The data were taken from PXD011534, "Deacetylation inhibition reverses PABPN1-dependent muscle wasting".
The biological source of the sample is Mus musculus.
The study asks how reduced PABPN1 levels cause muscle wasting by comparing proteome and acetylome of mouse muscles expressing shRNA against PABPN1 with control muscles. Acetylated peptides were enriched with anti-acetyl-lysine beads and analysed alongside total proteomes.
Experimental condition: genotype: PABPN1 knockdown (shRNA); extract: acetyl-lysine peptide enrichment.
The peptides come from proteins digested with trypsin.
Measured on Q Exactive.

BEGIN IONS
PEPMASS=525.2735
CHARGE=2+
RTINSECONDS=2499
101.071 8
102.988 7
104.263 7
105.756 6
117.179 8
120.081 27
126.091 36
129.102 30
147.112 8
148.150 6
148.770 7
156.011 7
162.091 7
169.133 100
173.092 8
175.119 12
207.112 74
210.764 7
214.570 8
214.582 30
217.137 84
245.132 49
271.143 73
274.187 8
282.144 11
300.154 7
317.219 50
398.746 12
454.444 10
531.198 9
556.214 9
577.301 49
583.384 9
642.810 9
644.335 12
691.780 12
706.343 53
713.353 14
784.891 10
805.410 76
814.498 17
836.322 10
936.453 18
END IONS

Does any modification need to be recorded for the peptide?
Yes: acetylation on K7.

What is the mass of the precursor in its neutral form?
1048.532 Da; that is (m/z − 1.00728) times 2.

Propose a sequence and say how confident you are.
LMVEMEK[Acetyl]K - probable

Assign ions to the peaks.
immonium K(ac)-NH3 126.091 | y1-H2O 129.102 | y1 147.112 | a2 217.137 | b2 245.132 | y2 317.219 | y4 577.301 | y5 706.343 | y6 805.410 | y7 936.453

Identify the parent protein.
Creatine kinase M-type (Ckm, P07310), residues 359 to 366.